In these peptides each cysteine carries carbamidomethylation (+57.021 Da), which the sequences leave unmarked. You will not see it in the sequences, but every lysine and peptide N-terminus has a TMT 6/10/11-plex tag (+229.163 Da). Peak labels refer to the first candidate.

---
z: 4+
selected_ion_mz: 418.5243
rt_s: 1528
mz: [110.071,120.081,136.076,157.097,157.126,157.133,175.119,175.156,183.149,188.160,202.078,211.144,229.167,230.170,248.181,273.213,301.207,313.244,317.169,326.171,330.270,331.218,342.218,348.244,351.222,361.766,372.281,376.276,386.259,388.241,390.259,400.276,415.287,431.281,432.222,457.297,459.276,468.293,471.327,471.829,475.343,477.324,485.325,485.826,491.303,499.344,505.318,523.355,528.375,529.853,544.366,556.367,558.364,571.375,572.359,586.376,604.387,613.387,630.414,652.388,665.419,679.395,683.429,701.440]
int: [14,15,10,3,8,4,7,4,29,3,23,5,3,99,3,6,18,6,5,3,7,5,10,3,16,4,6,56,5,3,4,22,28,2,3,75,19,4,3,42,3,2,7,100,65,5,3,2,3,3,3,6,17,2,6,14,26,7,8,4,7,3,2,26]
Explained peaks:
- int(VG), 157.10
- int(PI-CO), 183.15
- int(PI), 211.14
- tag ion, 230.17
- a1+, 273.21
- b1+, 301.21
- int(PID), 326.17
- y4-H2O++, 342.22
- y4++, 351.22
- a2+, 372.28
- y1+, 376.28
- b2+, 400.28
- int(GK), 415.29
- b3+, 457.30
- b6++, 485.83
- y2+, 491.30
- y5++, 529.85
- b4+, 556.37
- y6++, 558.36
- int(GVGK), 571.38
- y3-H2O+, 586.38
- y3+, 604.39
- b5+, 613.39
- y4-H2O+, 683.43
- y4+, 701.44
ID: AVGVGKPIDK (0.99)
Modified residues: only the fixed ones
Chemical formula: C68[13C]12H138N15[15N]3O19
Error: -1.1 ppm
Explained intensity: 71%
Bonds covered: 9 of 9
Precursor neutral mass: 1670.068 Da
Peptide ends: one end was not made by the enzyme
Residues the ladder does not order: none

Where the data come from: The sample derives from Chryseobacterium sp. P567. Sample conditions: strain: WX1; material: cells; time: 24 h; medium: doxycycline degradation medium. Enzymatic digestion was performed using trypsin. Instrument: Orbitrap Exploris 480; fragmentation: HCD.